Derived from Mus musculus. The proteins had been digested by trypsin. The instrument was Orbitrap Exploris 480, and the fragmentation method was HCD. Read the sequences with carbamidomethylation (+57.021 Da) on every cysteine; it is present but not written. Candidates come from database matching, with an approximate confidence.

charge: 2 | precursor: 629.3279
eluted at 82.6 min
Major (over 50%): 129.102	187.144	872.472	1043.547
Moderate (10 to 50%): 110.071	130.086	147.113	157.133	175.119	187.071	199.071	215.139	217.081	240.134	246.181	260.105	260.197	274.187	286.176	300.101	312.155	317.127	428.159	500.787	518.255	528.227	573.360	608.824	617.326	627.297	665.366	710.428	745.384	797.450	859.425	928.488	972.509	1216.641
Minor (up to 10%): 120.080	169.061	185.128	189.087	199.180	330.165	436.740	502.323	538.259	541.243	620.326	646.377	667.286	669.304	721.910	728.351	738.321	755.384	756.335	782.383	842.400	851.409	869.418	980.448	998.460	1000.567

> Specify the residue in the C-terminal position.
K, lysine.

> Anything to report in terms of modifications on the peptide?
The answer is no.

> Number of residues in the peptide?
Its length is 11 residues.

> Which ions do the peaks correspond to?
ion	m/z
y1 +K	147.113
y2 +L	260.197
y4 +IE	502.323
y5 +A	573.360
y7 +SH	797.450
y8 +M	928.488
b2 +ES	217.081
b3 +L	330.165
b7	756.335
b8 +I	869.418
b9 +E	998.460
y1-H2O	129.102
y1-NH3	130.086
b2-H2O	199.071
b3-H2O	312.155
b6-H2O	667.286
b7-H2O	738.321
b8-H2O	851.409
b9-H2O	980.448
a2	189.087
prec-H2O++	620.326
immonium H	110.071

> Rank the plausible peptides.
ESLMSHAIELK, 99%
Probably co-isolated: TIALNQVEDVR, charge 2, m/z 629.34; its peaks: y1 175.119, b2 215.139, y2 274.187, b3 286.176, y4 518.255, y5 617.326, y6 745.384, y7 859.425, y8 972.509, y9 1043.547